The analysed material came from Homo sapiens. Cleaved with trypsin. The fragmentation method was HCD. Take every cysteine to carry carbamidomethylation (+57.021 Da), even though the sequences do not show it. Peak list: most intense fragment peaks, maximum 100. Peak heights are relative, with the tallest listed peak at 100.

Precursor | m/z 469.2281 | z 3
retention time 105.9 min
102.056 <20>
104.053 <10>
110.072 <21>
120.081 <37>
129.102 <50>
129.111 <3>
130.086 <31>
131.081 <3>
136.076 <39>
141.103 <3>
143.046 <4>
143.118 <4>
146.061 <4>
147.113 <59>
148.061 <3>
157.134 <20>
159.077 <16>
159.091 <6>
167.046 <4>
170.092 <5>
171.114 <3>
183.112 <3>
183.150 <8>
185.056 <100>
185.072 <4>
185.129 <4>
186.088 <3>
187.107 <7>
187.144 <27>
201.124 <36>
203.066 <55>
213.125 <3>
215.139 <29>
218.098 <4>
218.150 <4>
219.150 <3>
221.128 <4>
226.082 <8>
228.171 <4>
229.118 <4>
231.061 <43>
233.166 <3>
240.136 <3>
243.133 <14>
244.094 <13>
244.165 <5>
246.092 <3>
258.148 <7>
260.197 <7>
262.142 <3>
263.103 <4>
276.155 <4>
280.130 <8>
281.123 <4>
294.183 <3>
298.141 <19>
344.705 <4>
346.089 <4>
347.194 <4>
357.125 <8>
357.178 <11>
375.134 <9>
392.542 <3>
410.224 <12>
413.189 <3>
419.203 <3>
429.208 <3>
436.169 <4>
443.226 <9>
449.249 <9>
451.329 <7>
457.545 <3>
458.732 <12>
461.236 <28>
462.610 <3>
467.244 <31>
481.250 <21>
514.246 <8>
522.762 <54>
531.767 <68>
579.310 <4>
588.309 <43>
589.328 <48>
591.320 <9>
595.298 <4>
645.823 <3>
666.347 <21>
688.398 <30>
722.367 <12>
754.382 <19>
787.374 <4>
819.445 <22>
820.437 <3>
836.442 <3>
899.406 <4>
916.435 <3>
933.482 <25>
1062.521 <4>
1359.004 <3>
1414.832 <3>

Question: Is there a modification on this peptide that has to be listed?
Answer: Negative.

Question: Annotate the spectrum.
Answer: 147.11 (y1 +K) | 276.16 (y2 +E) | 347.19 (y3 +A) | 461.24 (y4 +N) | 589.33 (y5 +K) | 688.40 (y6 +V) | 344.71 (y6^2+) | 819.45 (y7 +M) | 410.22 (y7^2+) | 933.48 (y8 +N) | 467.24 (y8^2+) | 1062.52 (y9 +E) | 531.77 (y9^2+) | 588.31 (y10^2+ +I) | 392.54 (y10^3+) | 645.82 (y11^2+ +D) | 231.06 (b2 +DD) | 129.10 (y1-18) | 130.09 (y1-17) | 258.15 (y2-18) | 443.23 (y4-18) | 458.73 (y8-17^2+) | 522.76 (y9-18^2+) | 579.31 (y10-18^2+) | 203.07 (a2) | 186.09 (internal NA) | 201.12 (internal DI-28) | 215.14 (internal IE-28) | 218.10 (internal NM-28) | 226.08 (internal EN-18) | 228.17 (internal VK) | 229.12 (internal DI) | 243.13 (internal IE) | 244.09 (internal EN) | 246.09 (internal NM) | 357.13 (internal ENM-18) | 357.18 (internal IEN) | 375.13 (internal ENM) | 102.06 (imm. E) | 104.05 (imm. M)

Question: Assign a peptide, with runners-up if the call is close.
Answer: DDIENMVKNAEK (confidence 0.99)